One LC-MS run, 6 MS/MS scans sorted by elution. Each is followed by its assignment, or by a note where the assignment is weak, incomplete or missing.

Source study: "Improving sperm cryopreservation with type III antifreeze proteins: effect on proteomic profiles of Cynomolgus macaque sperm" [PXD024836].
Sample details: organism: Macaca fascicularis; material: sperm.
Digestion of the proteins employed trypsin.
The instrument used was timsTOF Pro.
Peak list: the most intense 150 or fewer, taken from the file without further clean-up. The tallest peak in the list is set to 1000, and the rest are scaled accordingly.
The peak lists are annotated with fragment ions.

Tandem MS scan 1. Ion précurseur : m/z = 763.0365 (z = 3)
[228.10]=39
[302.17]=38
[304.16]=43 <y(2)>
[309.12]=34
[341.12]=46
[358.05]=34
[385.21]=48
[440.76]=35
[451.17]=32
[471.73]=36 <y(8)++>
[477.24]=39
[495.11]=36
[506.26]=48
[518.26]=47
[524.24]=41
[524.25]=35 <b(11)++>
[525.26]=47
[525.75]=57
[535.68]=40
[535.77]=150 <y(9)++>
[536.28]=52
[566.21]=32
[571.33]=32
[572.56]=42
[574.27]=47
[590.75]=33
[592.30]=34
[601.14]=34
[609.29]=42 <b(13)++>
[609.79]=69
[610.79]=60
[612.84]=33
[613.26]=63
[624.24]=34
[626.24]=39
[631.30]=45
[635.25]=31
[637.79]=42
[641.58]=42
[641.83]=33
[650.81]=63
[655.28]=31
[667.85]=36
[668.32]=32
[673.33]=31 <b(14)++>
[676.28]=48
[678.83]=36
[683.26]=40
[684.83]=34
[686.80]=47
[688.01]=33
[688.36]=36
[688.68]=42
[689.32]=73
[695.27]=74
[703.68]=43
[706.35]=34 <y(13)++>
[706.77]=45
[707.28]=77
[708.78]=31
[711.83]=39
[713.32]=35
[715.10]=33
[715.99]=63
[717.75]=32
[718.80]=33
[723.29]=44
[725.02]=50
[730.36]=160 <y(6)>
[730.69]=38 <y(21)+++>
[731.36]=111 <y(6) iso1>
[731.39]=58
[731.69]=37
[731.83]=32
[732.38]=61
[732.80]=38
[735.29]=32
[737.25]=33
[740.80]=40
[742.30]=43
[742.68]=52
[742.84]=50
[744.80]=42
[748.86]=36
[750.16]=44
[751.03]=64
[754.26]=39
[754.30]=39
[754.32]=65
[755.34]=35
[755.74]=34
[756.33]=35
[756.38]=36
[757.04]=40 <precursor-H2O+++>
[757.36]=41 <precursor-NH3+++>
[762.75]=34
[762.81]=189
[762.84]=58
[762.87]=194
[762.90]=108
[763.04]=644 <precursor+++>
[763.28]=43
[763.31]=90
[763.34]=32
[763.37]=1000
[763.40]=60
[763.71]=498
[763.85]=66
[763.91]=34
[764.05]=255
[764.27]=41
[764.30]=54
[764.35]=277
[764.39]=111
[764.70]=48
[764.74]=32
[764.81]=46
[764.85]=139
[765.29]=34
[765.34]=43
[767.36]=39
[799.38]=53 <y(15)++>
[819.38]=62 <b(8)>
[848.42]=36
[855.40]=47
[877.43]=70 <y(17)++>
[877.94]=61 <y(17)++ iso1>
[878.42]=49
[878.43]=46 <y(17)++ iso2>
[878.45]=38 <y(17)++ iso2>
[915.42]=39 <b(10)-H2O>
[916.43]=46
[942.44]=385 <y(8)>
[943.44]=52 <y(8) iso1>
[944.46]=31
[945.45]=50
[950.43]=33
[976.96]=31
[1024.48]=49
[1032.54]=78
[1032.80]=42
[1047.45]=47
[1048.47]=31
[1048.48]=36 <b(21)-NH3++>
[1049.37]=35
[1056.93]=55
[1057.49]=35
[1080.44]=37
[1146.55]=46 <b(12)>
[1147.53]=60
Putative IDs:
#1 PELGHGVEGGNVAKPDPEVTER, probability 85%
#2 something unlisted, probability 15%
Formula: C97H155N29O35
Precursor error: -15.9 ppm

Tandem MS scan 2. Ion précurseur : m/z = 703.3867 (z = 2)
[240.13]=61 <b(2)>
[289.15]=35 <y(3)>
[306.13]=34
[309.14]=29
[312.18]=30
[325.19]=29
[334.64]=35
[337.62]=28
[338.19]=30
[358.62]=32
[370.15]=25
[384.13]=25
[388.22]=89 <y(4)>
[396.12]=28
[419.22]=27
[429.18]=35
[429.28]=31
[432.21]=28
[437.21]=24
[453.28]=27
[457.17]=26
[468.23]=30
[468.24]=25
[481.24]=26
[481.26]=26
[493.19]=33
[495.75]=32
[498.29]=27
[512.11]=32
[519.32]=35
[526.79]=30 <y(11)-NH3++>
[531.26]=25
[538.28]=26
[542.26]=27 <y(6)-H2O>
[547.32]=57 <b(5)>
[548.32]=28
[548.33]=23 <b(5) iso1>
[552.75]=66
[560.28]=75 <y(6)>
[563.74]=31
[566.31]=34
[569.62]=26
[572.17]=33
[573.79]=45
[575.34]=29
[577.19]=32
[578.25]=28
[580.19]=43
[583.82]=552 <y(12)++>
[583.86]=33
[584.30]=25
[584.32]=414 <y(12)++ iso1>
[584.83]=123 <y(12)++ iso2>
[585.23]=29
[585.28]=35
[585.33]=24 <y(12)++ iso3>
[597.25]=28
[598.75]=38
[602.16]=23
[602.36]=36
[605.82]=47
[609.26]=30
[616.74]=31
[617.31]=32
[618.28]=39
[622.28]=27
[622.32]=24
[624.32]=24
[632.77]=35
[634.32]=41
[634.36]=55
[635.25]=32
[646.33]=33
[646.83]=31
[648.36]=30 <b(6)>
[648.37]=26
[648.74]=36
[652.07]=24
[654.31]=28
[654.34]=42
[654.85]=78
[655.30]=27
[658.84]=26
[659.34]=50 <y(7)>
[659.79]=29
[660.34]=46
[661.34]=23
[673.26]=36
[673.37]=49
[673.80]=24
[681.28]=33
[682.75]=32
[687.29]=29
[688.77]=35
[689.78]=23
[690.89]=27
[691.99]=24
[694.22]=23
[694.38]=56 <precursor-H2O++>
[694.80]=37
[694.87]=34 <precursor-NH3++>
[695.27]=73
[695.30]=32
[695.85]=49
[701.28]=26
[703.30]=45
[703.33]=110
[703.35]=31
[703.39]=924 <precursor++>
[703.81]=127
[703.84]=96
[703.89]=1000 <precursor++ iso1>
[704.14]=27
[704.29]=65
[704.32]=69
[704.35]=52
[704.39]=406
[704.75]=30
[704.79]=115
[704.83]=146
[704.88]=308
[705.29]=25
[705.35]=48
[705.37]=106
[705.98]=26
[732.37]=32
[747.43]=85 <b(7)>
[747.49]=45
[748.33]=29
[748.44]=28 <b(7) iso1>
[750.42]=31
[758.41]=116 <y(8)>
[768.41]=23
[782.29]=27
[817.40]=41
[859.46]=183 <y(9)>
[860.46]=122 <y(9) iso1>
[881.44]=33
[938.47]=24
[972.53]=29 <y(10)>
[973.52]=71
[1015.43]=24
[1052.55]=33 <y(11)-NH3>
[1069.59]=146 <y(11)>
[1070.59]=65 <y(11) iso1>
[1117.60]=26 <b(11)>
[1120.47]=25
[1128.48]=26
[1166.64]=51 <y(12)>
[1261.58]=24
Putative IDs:
#1 (pyro)-EKPPITVVGDVGGR, probability 70%
#2 something unlisted, probability 30%

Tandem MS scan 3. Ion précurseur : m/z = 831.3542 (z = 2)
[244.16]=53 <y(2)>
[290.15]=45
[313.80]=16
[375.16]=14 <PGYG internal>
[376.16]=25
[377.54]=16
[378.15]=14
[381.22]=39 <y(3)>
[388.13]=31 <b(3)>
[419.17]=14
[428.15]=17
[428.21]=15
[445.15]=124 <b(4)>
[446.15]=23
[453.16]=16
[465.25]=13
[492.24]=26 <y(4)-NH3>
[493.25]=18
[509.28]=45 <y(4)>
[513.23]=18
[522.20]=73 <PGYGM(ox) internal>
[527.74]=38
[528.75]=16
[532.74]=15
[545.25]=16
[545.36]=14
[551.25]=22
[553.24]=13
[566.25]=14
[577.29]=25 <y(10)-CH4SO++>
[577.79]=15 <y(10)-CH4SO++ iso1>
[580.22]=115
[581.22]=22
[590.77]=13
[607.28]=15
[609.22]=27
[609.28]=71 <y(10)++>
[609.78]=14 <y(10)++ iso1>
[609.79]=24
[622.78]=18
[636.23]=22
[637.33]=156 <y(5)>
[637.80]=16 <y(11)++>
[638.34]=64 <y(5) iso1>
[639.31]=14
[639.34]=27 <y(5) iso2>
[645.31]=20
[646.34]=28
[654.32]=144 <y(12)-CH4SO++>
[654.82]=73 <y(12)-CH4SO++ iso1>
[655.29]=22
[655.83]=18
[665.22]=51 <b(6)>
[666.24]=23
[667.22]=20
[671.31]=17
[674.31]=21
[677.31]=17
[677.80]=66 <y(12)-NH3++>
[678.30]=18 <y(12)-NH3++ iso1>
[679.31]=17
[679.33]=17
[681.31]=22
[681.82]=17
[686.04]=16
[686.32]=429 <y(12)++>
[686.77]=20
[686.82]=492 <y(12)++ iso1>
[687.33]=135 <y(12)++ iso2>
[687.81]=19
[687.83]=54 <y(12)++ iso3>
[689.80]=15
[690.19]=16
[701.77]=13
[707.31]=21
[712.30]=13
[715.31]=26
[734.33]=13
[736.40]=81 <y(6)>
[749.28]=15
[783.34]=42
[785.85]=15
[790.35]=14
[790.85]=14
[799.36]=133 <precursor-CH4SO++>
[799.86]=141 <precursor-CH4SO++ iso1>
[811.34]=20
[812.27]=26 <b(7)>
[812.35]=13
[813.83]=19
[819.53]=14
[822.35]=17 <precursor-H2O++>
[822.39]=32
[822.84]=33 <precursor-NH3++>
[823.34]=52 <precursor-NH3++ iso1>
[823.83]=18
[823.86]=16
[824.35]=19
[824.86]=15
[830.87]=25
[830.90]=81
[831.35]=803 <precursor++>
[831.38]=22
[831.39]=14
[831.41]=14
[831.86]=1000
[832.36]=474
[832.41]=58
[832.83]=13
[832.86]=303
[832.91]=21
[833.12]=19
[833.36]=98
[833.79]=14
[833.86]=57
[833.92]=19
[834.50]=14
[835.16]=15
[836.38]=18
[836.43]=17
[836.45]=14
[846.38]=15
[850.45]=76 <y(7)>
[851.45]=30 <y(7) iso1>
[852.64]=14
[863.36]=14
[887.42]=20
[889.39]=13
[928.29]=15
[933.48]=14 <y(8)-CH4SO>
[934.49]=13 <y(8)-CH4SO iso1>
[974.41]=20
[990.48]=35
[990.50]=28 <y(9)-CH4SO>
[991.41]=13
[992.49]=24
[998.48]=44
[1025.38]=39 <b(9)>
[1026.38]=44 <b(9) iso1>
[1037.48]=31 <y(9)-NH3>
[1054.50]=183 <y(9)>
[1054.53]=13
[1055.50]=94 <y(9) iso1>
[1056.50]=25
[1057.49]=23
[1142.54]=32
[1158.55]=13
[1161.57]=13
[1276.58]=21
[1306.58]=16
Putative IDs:
#1 C(pyrocam)FPGYGM(ox)NVQQHPK, probability 75%
#2 something unlisted, probability 25%

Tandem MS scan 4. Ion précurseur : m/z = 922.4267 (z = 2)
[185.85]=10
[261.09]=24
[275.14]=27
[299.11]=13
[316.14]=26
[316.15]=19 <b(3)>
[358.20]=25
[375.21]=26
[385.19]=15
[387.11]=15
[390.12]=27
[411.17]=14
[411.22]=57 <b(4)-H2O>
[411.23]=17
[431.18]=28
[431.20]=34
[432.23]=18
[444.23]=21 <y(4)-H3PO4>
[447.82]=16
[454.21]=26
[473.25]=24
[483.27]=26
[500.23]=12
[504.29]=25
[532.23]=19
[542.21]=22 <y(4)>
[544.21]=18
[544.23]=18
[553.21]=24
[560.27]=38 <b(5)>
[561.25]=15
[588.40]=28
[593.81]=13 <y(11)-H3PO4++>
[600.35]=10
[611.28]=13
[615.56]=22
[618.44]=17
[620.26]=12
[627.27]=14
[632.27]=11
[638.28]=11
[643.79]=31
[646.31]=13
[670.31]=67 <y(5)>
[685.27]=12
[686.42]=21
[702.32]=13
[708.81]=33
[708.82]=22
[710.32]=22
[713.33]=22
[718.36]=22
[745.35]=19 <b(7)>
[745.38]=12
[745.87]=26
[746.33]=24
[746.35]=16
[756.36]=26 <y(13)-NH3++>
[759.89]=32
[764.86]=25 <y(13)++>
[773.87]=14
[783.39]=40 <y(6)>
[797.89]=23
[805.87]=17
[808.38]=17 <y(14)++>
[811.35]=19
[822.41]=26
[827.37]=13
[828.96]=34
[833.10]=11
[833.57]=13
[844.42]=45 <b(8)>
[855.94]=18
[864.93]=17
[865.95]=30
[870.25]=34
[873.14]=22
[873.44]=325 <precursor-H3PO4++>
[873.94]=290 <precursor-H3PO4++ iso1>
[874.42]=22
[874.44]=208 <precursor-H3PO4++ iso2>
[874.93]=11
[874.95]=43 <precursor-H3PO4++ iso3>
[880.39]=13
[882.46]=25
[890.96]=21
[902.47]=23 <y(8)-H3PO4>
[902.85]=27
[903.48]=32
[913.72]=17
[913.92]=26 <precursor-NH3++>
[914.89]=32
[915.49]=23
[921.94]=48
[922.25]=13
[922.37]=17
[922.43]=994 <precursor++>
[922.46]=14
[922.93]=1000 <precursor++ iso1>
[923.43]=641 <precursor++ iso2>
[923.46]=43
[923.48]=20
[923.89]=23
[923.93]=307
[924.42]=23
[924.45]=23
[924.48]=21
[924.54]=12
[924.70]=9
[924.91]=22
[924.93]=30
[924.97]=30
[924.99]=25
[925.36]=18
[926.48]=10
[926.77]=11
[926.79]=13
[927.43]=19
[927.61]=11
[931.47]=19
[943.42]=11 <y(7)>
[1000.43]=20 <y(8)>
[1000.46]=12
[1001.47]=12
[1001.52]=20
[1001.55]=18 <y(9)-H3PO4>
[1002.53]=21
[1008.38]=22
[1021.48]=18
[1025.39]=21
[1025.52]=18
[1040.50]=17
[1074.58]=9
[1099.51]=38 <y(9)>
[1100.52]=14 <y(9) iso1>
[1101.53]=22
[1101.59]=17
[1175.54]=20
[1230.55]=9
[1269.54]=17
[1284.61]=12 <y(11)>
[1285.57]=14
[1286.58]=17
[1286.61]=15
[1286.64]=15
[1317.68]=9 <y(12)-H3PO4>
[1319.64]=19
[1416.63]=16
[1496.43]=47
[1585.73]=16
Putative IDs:
#1 IDSLMNAVGC(cam)LKS(ph)EVK, probability 75%
#2 something unlisted, probability 25%

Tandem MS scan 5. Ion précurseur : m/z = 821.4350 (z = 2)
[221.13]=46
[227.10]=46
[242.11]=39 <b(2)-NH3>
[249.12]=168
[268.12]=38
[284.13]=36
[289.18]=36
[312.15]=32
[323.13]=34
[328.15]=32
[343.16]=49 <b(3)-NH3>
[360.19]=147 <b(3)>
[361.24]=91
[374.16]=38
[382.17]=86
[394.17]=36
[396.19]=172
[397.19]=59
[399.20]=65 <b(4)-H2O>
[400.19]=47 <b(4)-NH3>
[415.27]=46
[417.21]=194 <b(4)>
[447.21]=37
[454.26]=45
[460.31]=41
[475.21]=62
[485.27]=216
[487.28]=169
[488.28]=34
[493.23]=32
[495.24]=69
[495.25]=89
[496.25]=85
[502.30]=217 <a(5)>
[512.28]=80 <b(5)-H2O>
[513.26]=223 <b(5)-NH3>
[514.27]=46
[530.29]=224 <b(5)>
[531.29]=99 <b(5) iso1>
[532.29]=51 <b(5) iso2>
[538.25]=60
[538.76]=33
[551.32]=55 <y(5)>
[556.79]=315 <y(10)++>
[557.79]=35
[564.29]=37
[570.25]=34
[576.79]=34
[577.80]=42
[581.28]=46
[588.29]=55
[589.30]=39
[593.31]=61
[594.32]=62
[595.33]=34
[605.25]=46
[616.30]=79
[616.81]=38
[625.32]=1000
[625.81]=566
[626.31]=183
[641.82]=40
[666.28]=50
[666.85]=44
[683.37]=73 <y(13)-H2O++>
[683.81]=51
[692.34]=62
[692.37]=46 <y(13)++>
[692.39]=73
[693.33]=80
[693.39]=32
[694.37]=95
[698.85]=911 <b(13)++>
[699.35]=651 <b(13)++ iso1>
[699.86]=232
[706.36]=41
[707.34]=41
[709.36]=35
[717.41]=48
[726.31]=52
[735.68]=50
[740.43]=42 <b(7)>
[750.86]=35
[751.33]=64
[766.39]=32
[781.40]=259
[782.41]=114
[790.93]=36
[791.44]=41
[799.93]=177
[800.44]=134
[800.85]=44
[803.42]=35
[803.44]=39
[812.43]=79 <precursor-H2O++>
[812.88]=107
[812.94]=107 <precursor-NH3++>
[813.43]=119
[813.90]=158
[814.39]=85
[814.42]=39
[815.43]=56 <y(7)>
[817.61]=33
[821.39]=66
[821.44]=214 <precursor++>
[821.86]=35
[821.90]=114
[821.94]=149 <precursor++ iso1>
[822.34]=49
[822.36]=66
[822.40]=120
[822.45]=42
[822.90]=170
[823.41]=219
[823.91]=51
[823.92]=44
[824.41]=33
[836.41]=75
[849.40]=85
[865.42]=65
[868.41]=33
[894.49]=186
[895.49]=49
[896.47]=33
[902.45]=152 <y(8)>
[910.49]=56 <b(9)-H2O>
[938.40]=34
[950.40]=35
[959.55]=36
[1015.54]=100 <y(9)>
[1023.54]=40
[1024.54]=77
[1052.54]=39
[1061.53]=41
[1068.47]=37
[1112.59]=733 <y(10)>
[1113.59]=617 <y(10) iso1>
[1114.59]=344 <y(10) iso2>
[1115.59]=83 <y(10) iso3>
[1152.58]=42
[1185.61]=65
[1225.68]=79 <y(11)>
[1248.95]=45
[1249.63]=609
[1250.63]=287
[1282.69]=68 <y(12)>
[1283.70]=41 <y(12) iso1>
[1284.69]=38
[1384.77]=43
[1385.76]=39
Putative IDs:
#1 SK(carb)TGLPLSTYFSAVK, probability 70%
#2 (carb)-SKTGLPLSTYFSAVK, probability 20%

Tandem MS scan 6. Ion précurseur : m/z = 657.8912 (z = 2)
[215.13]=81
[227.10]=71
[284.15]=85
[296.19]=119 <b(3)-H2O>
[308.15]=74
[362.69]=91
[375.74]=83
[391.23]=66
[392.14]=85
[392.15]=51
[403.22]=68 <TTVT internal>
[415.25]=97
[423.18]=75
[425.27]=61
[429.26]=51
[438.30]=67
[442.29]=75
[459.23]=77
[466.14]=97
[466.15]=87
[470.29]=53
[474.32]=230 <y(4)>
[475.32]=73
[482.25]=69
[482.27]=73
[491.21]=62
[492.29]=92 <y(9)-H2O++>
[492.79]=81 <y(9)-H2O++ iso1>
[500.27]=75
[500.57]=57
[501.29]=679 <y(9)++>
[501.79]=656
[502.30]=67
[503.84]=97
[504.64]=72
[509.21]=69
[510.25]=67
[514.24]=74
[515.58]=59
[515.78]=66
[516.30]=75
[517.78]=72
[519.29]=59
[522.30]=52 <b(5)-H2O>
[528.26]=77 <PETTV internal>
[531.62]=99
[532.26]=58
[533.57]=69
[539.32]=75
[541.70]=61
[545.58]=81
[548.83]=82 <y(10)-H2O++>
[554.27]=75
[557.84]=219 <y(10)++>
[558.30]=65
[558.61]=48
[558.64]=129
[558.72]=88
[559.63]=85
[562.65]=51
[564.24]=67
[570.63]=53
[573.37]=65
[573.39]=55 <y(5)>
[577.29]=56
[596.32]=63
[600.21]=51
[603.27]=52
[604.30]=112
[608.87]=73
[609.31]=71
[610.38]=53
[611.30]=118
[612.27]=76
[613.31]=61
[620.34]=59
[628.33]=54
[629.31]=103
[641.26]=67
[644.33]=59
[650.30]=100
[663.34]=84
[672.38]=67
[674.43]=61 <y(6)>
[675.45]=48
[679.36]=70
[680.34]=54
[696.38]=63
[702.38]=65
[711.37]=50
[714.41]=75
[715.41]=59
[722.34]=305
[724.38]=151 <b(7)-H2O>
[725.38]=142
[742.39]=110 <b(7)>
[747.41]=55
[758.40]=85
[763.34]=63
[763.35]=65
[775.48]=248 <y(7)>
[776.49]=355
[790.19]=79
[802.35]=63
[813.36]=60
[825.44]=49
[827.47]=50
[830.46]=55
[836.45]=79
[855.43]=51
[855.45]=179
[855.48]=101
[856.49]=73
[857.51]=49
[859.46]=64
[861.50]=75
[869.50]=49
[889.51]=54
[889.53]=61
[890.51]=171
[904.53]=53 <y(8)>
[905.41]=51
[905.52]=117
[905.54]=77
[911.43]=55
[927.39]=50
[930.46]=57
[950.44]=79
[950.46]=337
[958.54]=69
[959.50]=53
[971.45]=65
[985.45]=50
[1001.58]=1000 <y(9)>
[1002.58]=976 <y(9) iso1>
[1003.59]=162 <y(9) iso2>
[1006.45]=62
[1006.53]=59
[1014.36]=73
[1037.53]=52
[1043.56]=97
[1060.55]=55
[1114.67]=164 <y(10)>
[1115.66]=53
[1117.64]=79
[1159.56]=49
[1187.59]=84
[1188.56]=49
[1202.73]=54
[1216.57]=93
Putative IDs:
#1 VTLPETTVTLLK, probability 99%
Formula: C60H107N13O19
Precursor error: -9.7 ppm